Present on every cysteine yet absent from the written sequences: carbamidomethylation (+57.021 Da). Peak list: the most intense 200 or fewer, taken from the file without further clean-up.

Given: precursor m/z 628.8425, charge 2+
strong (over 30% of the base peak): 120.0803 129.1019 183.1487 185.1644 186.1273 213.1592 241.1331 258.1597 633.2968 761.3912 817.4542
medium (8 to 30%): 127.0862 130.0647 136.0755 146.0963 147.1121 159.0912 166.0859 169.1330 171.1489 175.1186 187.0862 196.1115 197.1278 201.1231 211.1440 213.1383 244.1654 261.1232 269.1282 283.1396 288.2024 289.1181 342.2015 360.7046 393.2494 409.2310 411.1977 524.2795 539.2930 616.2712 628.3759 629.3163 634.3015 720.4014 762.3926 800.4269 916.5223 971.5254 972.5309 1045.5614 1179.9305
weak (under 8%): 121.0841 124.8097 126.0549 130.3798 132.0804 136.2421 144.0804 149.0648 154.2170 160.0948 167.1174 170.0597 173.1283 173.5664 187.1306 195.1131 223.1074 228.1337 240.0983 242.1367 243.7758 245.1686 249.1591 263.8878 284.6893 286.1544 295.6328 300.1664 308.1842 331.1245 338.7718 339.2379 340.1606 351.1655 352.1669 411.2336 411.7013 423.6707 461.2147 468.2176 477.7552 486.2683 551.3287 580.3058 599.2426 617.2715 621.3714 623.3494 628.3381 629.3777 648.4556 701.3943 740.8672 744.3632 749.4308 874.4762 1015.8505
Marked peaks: 120.0803: imm. F; 121.0841: imm. F M+1; 159.0912: imm. W; 160.0948: imm. W M+1; 166.0859: y1; 223.1074: y2; 258.1597: a2; 283.1396: internal PGQ; 286.1544: b2; 339.2379: internal PIK; 351.1655: y3; 411.1977: internal PGQQ; 411.2336: internal KPGQ; 461.2147: y4-H2O; 468.2176: internal PGQQG; 477.7552: y9-NH3²⁺; 486.2683: y9²⁺; 616.2712: y6-NH3; 617.2715: y6-NH3 M+1; 621.3714: internal PIKPGQ; 633.2968: y6; 634.3015: y6 M+1; 744.3632: y7-NH3; 761.3912: y7; 762.3926: y7 M+1; 874.4762: y8; 971.5254: y9; 972.5309: y9 M+1
Peptide matches:
1. WVPIKPGQQGF | 0.99
Modifications: none; Calculated monoisotopic mass: 1255.6713 Da; Precursor error: -0.7 ppm; Bond coverage: 7 of 10; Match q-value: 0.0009; Protein: Ena/VASP-like protein (EVL, Q9UI08); Organism: Homo sapiens; Precursor neutral mass: 1255.670 Da; Termini: one end was not made by the enzyme; Residues whose order the peaks leave open: W1-V2, P6-Q8

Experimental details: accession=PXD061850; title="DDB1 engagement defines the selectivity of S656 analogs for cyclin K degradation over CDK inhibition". Species sampled: Homo sapiens. Cleaved with trypsin. Data were collected with HCD fragmentation on Q Exactive HF.